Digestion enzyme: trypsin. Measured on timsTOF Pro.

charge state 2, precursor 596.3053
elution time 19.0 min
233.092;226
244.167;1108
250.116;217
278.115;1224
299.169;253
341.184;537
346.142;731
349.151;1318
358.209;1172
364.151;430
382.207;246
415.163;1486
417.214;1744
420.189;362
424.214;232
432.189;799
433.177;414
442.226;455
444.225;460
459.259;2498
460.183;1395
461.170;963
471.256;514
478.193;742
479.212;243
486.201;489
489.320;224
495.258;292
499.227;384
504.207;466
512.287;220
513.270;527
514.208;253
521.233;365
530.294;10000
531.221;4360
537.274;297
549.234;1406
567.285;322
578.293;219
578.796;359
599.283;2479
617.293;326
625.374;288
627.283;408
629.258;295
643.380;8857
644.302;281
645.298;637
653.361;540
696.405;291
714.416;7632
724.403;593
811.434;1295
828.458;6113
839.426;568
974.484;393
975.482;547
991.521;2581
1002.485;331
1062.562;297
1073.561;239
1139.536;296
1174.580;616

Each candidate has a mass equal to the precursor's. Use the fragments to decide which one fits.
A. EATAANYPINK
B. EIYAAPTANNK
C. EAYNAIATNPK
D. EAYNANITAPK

C.

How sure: confident, 99%
Explained peaks:
y_2: 244.167
internal YN: 278.115
y_3-NH3: 341.184
b_3-H2O: 346.142
internal AYN: 349.151
y_3: 358.209
b_3: 364.151
internal AYNA: 420.189
y_4-NH3: 442.226
y_4: 459.259
b_4-H2O: 460.183
b_4-NH3: 461.170
b_4: 478.193
y_5-H2O: 512.287
y_5-NH3: 513.270
a_5: 521.233
y_5: 530.294
b_5-H2O: 531.221
b_5: 549.234
y_6-H2O: 625.374
y_6: 643.380
b_6-H2O: 644.302
y_7-H2O: 696.405
y_7: 714.416
y_8-NH3: 811.434
y_8: 828.458
y_9-NH3: 974.484
y_9: 991.521
y_10: 1062.562